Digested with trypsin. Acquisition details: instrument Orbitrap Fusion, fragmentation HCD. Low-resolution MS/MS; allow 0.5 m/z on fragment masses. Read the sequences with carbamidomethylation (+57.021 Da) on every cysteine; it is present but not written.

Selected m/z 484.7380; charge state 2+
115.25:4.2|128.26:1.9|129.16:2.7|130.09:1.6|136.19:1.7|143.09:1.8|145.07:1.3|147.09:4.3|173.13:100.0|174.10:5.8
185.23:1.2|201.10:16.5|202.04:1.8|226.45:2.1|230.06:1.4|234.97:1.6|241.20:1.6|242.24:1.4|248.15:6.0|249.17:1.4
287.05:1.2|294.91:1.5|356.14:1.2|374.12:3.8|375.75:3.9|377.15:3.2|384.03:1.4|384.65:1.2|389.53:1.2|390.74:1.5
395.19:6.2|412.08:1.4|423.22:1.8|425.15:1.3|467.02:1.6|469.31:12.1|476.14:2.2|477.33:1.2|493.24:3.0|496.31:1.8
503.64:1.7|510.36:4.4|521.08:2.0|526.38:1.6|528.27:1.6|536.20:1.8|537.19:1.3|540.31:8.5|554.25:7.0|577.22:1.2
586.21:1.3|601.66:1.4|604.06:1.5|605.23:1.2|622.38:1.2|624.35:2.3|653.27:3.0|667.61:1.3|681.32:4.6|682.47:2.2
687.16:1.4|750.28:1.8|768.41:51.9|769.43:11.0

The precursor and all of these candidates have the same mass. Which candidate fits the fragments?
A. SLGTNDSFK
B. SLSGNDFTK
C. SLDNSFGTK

(B)
Matched b and y ions by option: 7 for A, 9 for B and 7 for C.

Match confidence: 99%
Annotation: 173.13 = a2; 768.41 = y7; 201.10 = b2; 769.43 = y7 isotope; 395.19 = y3; 248.15 = y2; 681.32 = y6; 510.36 = y4; 147.09 = y1; 375.75 = y7-H2O++; 377.15 = y3-H2O; 493.24 = y4-NH3; 129.16 = y1-H2O; 624.35 = y5; 682.47 = y6 isotope